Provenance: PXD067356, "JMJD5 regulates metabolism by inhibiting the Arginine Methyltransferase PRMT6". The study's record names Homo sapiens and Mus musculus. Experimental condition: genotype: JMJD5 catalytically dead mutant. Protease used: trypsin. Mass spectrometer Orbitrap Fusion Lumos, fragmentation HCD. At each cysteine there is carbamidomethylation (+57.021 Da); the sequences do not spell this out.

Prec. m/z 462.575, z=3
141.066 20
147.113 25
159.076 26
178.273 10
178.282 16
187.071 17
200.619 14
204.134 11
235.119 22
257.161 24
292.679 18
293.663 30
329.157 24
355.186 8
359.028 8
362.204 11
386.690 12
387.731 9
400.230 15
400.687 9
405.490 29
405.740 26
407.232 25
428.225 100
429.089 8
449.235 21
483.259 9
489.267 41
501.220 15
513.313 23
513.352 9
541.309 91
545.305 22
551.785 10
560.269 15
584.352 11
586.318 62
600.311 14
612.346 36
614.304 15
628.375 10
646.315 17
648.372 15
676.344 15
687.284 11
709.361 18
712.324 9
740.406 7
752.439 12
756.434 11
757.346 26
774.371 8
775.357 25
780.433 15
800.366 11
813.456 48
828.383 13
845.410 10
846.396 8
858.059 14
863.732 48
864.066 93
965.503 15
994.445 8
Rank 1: GRDVIAQS[-18.0106]QSGTGK, probable
Explained intensity: 34%; Backbone bonds with an ion: 9 of 13; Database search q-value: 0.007; Precursor neutral mass: 1384.703 Da; Residues the ladder does not order: G1-D3, S8-Q9, G11-T12
Peak annotations: {"b4": 428.23, "b5": 541.31, "b6": 612.35, "y8-NH3": 757.35, "y1": 147.11, "b3": 329.16, "a5": 513.31, "y5": 449.24, "y7": 646.32, "y6-NH3": 560.27, "a4": 400.23, "y9-NH3": 828.38, "y4": 362.20, "a6": 584.35, "y2": 204.13, "y9": 845.41, "y8": 774.37, "b7": 740.41}